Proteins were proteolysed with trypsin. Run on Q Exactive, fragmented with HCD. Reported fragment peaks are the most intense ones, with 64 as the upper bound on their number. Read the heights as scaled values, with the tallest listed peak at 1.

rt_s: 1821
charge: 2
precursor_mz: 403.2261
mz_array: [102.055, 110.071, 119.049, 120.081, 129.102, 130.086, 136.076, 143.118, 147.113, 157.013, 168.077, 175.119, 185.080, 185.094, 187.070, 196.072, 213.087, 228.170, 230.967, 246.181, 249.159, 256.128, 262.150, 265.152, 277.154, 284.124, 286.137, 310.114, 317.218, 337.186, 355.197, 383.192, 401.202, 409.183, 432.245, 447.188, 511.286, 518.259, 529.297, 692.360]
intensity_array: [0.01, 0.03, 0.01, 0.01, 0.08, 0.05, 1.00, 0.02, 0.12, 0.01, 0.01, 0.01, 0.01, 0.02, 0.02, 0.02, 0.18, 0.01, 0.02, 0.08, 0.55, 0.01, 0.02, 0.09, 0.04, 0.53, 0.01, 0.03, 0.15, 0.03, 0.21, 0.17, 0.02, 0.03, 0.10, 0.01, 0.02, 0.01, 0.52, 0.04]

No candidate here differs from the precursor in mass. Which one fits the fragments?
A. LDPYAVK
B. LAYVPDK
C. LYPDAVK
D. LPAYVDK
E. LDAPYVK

The answer is C. In terms of matched b and y ions, the counts are 4 for A, 2 for B, 8 for C, 2 for D and 3 for E.

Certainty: 99%
Explained peaks:
- y(1), 147.113
- y(2), 246.181
- y(3), 317.218
- y(4), 432.245
- y(5), 529.297
- y(5)++, 265.152
- y(6), 692.360
- b(2), 277.154
- y(1)-H2O, 129.102
- y(1)-NH3, 130.086
- y(2)-H2O, 228.170
- y(5)-H2O, 511.286
- a(2), 249.159
- int. DA, 187.070
- int. PD, 213.087
- int. PDA, 284.124
- int. DAV, 286.137
- int. PDAV, 383.192
- int. YPDA, 447.188
- Y immonium, 136.076